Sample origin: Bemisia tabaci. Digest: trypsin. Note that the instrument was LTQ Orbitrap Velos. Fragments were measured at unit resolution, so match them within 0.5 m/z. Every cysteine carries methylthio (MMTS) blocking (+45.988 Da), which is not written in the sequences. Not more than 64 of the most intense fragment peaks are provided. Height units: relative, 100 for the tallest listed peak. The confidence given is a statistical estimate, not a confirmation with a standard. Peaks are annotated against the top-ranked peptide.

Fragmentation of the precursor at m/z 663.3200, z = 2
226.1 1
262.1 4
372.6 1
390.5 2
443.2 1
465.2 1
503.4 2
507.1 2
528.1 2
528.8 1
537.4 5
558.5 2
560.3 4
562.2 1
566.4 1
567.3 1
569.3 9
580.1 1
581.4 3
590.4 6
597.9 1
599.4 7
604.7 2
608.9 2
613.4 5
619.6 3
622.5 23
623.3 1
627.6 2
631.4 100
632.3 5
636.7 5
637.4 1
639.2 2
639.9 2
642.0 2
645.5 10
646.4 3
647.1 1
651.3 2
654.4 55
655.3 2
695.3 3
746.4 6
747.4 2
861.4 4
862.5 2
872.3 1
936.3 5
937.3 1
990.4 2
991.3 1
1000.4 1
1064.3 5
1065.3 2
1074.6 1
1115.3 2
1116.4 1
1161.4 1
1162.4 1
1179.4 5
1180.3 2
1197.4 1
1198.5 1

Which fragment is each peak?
{"y2": 262.1, "y4": 503.4, "y5": 631.4, "y6": 746.4, "y7": 861.4, "y8": 990.4, "y9^2+": 569.3, "b6": 695.3, "b8": 936.3, "b9": 1064.3, "b10": 1179.4, "y5-18": 613.4, "y9-18^2+": 560.3, "prec-18^2+": 654.4, "y5 M+1": 632.3, "y6 M+1": 747.4, "y7 M+1": 862.5, "b8 M+1": 937.3, "y8 M+1": 991.3, "b9 M+1": 1065.3, "b10 M+1": 1180.3}

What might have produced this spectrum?
STM[Oxidation]EDDKLKDK, probability 0.90

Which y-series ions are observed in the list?
y2, y4, y5, y6, y7, y8 and y9.

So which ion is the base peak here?
m/z 631.4 is due to y5, that is, the last 5 residues (KLKDK), charge 1+.